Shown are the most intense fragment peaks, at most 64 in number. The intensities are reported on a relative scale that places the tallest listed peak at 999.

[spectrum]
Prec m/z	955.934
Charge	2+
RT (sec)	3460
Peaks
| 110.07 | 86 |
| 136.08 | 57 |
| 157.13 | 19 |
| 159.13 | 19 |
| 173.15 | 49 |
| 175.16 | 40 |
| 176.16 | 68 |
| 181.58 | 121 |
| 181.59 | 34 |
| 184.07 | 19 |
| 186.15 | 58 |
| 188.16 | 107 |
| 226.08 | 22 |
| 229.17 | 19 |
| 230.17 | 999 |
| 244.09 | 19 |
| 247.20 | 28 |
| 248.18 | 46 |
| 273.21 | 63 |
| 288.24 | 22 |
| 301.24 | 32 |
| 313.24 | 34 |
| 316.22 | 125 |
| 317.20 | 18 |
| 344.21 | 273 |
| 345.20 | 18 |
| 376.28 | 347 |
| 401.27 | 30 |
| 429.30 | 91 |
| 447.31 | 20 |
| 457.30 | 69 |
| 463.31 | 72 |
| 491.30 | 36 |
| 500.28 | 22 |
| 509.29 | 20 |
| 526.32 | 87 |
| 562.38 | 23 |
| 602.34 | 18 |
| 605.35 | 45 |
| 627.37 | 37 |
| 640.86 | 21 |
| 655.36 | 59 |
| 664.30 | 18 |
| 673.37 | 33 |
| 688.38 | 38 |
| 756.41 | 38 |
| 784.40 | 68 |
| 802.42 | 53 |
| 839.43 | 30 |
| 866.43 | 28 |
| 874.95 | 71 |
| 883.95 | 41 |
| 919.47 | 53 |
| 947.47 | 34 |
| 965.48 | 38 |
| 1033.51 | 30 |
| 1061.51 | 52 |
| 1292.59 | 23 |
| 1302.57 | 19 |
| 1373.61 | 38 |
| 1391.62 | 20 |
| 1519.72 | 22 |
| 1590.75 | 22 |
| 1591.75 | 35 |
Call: [+229.1629]-NIS[+79.9663]EEYNM[+15.9949]NDK[+229.1629]
Assignment confidence: 95%
Source protein: Uncharacterized protein (PF3D7_1413700, Q8ILV8)
Order not shown by the fragments: S3-Y6, N7-M8
Fragment ions: 376.28 [y1]; 491.30 [y2]; 605.35 [y3]; 866.43 [y5]; 344.21 [b1]; 457.30 [b2]; 688.38 [y4-CH4SO]; 526.32 [b3-H3PO4]; 655.36 [b4-H3PO4]; 784.40 [b5-H3PO4]; 947.47 [b6-H3PO4]; 1061.51 [b7-H3PO4]; 316.22 [a1]; 429.30 [a2]; 136.08 [imm(Y)]; 230.17 [cleaved tag]

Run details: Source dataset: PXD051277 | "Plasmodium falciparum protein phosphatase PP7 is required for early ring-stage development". The sample was sourced from Plasmodium falciparum 3D7. Experimental condition: strain: 3D7 DiCre PP7-HA:loxP; material: schizonts (saponin-lysed parasite pellet); medium: RPMI 1640 with Albumax II in human erythrocytes; extract: SMOAC phosphopeptide enrichment, basic reversed-phase fractionation; tmt channels: vehicle (DMSO) vs rapamycin-induced PP7 disruption, 5 each; fraction: fraction 4. Protease for the digest: trypsin. Spectra were recorded on Orbitrap Eclipse using HCD fragmentation.